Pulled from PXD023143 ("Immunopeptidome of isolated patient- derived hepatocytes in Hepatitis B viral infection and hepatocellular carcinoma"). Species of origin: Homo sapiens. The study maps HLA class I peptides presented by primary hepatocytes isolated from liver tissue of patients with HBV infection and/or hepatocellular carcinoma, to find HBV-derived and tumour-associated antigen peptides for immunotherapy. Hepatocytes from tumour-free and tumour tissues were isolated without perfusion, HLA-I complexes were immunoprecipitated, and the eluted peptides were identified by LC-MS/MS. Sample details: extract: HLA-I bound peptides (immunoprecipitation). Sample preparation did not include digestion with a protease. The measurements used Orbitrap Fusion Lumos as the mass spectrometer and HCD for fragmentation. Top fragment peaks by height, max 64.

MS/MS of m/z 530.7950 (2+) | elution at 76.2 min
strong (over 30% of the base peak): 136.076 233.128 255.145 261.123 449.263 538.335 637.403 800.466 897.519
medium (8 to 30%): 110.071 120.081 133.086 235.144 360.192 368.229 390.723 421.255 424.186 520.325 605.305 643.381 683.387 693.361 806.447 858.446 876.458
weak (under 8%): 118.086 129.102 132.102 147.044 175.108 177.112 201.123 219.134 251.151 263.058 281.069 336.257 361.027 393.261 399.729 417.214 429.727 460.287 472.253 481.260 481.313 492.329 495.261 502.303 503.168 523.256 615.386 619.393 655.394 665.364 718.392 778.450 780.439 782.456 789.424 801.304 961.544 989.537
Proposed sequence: YPYVGILHV - 0.99
Modifications: none | Chemical formula: C53H77N11O12 | Monoisotopic mass: 1059.5753 Da | Precursor mass error: +0.1 ppm | Backbone bonds with an ion: 8 of 8 | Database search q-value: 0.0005 | Protein: LEM domain-containing protein 2 (LEMD2, Q8NC56) | Organism: Homo sapiens | Measured neutral mass: 1059.575 Da
Ion assignments: imm(H) at 110.071, y1 at 118.086, imm(Y) at 136.076, a2 at 233.128, internal-LH at 251.151, y2 at 255.145, b2 at 261.123, internal-PYV at 360.192, y3 at 368.229, internal-PYVG at 417.214, internal-GILH at 421.255, b3 at 424.186, y8++ at 449.263, b8++ at 472.253, y4 at 481.313, a4 at 495.261, b4 at 523.256, y5 at 538.335, y6 at 637.403, internal-PYVGIL at 643.381, a6 at 665.364, b6 at 693.361, a7 at 778.450, y7 at 800.466, b7 at 806.447, y8 at 897.519